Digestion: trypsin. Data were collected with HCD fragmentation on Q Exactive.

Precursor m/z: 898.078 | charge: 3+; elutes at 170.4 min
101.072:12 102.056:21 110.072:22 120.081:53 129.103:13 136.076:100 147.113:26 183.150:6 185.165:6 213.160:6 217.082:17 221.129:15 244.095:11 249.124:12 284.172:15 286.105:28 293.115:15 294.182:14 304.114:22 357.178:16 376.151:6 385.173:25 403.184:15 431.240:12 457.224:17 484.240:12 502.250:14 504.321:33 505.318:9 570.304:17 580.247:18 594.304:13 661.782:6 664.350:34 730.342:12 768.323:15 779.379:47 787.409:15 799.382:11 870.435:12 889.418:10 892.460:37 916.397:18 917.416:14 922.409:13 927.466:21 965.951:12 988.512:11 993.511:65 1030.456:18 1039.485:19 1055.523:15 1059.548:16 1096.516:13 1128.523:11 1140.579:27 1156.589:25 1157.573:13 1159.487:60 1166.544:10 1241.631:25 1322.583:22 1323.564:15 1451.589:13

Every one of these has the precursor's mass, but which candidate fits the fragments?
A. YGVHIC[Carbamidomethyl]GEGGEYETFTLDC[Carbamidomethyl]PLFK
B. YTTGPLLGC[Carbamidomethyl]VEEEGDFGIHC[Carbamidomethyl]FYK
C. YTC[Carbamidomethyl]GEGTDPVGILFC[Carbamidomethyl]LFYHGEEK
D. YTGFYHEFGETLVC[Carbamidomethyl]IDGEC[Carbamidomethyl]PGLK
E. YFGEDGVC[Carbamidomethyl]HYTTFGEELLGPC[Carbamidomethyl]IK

Answer: A
How many b and y ions match? 18 for A, 2 for B, 1 for C, 2 for D and 2 for E.

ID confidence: confident
Identified fragments: 102.056 (imm(E)) | 110.072 (imm(H)) | 120.081 (imm(F)) | 129.103 (y1-H2O) | 136.076 (imm(Y)) | 147.113 (y1) | 221.129 (internal TF-CO) | 244.095 (internal GEG) | 249.124 (internal TF) | 293.115 (internal EY) | 294.182 (y2) | 385.173 (b7-H2O^2) | 457.224 (b4) | 504.321 (y4) | 570.304 (b5) | 580.247 (b11^2) | 661.782 (b12^2) | 664.350 (y5) | 730.342 (b6) | 779.379 (y6) | 892.460 (y7) | 916.397 (b8) | 993.511 (y8) | 1030.456 (b10) | 1140.579 (y9) | 1159.487 (b11) | 1241.631 (y10) | 1451.589 (b13)
Likely co-fragmented peptide: TDSVVIFSGEGSDELTQGYIYFHK, 3+, precursor 898.10. Ions: 217.082 (b2) | 284.172 (y2) | 304.114 (b3) | 403.184 (b4) | 431.240 (y3) | 502.250 (b5) | 594.304 (y4) | 1156.589 (y9)